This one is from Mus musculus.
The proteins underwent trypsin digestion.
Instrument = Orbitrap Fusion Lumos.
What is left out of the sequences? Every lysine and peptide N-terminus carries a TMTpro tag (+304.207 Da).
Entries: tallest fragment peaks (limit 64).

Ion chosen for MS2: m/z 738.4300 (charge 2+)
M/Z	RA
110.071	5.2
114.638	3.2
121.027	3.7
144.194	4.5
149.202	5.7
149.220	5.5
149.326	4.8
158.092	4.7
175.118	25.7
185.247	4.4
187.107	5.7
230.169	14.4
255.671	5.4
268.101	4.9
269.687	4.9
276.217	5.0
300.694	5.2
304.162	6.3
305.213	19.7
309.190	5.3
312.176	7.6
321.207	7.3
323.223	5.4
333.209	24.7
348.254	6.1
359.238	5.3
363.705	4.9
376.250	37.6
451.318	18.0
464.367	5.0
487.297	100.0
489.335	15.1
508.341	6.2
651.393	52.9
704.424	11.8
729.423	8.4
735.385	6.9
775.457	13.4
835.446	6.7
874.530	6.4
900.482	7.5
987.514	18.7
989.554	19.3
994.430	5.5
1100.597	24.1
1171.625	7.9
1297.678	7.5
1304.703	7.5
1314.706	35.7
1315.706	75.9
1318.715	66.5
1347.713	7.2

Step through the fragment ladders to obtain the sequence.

Neutral precursor mass: 1474.845 Da, from m/z 738.4300 at charge 2+.

For the y series, read from the C-terminus and start from water plus a proton (19.018):
y1 175.118: +156.100 = R
y3 359.238: +184.120 = a gap that fits A + L/I (order open)
y4 487.297: +128.059 = Q
y ion 900.482: +413.185 = an unassigned stretch
y ion 987.514: +87.032 = S
y ion 1100.597: +113.083 = L/I
Delta (MH+ - last y): 375.26 = A with the terminal +304.21

The b ladder begins at 1.007 (a proton) and is read from the N-terminus:
b1 376.250: +375.243 = A with the terminal +304.21
b2 489.335: +113.085 = L/I
b4 704.424: +215.089 = a gap that fits N + T, or Q + S (order open)
b5 775.457: +71.033 = A
b6 874.530: +99.073 = V
b7 989.554: +115.024 = D

Between the cleavages of b 704.424 and y 900.482, by the precursor mass: 128.05 = Q

What the steps support is ALSQAVDQ{184.120}R; they leave the rest open. L is written for L/I.

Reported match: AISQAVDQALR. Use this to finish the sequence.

184.120: AL, 184.121 by calculation
Whole peptide: calculated 1474.843 Da, measured 1474.845.

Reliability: 99%
Peak identities:
mz,ion
158.09,y1-NH3
175.12,y1
305.21,whole tag
348.25,a1
359.24,y3
376.25,b1
487.30,y4
489.34,b2
704.42,b4
729.42,prec-H2O²⁺
775.46,b5
874.53,b6
900.48,y8
987.51,y9
989.55,b7
1100.60,y10
1171.63,b9-NH3